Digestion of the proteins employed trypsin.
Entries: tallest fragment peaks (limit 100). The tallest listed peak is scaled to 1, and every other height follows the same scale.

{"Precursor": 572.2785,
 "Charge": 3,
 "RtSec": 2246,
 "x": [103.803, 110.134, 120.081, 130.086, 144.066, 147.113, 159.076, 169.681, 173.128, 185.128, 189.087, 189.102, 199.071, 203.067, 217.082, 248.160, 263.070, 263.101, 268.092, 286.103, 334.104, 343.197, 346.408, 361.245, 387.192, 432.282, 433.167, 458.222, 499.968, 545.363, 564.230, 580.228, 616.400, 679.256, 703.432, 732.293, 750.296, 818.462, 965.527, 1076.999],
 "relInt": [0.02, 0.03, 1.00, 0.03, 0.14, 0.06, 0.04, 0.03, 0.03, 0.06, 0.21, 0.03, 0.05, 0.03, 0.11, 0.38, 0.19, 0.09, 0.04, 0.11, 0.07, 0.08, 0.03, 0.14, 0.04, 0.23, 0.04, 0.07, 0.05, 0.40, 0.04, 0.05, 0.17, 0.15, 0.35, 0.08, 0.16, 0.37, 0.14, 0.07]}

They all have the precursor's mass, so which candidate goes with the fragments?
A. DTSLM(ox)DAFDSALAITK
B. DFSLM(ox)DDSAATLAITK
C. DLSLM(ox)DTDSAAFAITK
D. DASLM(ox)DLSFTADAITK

A
For the b and y ions, the match counts are 13 for A, 6 for B, 4 for C and 5 for D.

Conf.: secure
Ions assigned: imm. F = 120.08, y1-NH3+ = 130.09, y1+ = 147.11, int SA = 159.08, int AL = 185.13, a2+ = 189.09, b2-H2O+ = 199.07, int DS = 203.07, b2+ = 217.08, y2+ = 248.16, int M(ox)D = 263.07, int FD = 263.10, b3-H2O+ = 286.10, int M(ox)DA = 334.10, int SALA = 343.20, y3+ = 361.25, y4+ = 432.28, y5+ = 545.36, b5+ = 564.23, y6+ = 616.40, b6+ = 679.26, y7+ = 703.43, b7-H2O+ = 732.29, b7+ = 750.30, y8+ = 818.46, y9+ = 965.53